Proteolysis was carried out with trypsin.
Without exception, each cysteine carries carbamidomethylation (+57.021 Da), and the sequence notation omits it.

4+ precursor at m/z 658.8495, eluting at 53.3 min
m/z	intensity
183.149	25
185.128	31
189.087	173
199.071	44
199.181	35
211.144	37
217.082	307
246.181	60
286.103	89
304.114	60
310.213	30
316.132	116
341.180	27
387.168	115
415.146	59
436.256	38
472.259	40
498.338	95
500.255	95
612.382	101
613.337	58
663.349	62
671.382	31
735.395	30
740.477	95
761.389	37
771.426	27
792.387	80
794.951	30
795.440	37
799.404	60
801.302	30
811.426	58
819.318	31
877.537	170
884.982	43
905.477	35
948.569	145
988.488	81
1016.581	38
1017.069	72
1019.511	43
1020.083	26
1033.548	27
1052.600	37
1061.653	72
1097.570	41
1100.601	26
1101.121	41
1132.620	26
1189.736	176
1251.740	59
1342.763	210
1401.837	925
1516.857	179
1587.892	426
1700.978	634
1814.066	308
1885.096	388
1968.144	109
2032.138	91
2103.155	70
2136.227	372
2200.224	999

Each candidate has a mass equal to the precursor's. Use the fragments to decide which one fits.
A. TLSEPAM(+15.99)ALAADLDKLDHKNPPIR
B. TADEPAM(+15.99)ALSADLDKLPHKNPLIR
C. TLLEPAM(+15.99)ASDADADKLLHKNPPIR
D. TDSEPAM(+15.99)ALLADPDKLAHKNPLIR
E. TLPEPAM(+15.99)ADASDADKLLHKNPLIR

Option D.

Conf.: 99%
Marked peaks: int PL-CO at 183.149, a2 at 189.087, b2-H2O at 199.071, int PL at 211.144, b2 at 217.082, b3-H2O at 286.103, b3 at 304.114, int PAM(+15.99) at 316.132, int PDK at 341.180, int PAM(+15.99)A at 387.168, b4-H2O at 415.146, y4 at 498.338, int PAM(+15.99)AL at 500.255, y5 at 612.382, int PAM(+15.99)ALL at 613.337, y6 at 740.477, b8-H2O at 801.302, b8 at 819.318, y7 at 877.537, y8 at 948.569, y18(2+) at 1016.581, y9 at 1061.653, y20(2+) at 1100.601, y10 at 1189.736, y12 at 1401.837, y13 at 1516.857, y14 at 1587.892, y15 at 1700.978, y16 at 1814.066, y17 at 1885.096, y18-CH4SO at 1968.144, y18 at 2032.138, y19 at 2103.155, y20-CH4SO at 2136.227, y20 at 2200.224
Likely also present: ALLNIEGPYGAAK [z=2] - b2 at 185.128, y7 at 663.349, y8 at 792.387, y9 at 905.477, y10 at 1019.511